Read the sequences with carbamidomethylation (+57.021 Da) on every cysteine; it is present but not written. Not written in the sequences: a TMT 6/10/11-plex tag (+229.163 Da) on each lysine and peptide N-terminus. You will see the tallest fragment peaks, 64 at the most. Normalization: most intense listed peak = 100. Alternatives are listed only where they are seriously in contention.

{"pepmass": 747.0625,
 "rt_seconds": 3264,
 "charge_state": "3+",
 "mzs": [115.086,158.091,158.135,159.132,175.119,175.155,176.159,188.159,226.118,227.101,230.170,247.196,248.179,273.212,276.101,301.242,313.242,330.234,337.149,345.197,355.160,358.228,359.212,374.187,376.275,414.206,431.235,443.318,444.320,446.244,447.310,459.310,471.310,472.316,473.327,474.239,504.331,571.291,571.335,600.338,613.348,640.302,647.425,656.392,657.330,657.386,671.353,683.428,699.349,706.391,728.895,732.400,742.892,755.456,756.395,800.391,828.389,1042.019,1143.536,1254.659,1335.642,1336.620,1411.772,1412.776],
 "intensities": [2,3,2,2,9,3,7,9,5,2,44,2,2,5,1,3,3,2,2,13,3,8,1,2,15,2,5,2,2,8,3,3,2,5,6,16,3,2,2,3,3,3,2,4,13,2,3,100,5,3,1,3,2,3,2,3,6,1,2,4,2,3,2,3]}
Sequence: DEPQEPSNKVPEQQR
Conf.: 99%
Modifications: only the fixed ones
Elemental formula: C89[13C]8H157N25[15N]2O33
Calculated mass: 2238.1646 Da
Explained intensity: 66%
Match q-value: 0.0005
Protein's organism: Homo sapiens
Neutral mass: 2238.166 Da
Order not shown by the fragments: P6-K9, P11-E12
Peaks accounted for:
ion	m/z
y1	175.12
y3	431.24
y5	657.33
y6	756.40
y10	1411.77
y10²⁺	706.39
b1	345.20
b2	474.24
b3	571.29
b4	699.35
b5	828.39
y1-NH3	158.09
y3-NH3	414.21
y5-NH3	640.30
a2	446.24
a4	671.35
a5	800.39
internal EPQ-H2O	337.15
internal EPQ	355.16
internal PSNK	656.39
internal KVPE	683.43
internal PSNKV	755.46
intact tag	230.17
y10 13C	1412.78

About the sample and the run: The sample was sourced from Homo sapiens. Four biliary tract cancer cell lines were treated with the LAT1-specific inhibitor JPH203 to examine changes in protein expression and phosphorylation signalling. Treated and control samples of each cell line were labelled with tandem mass tags and analysed as whole proteome and as IMAC-enriched phosphoproteome, each labelled set split into several fractions. The sample: strain: KKU-100; material: biliary tract cancer cells; extract: whole proteome. Proteins were digested with trypsin. Analysis was carried out on Q Exactive.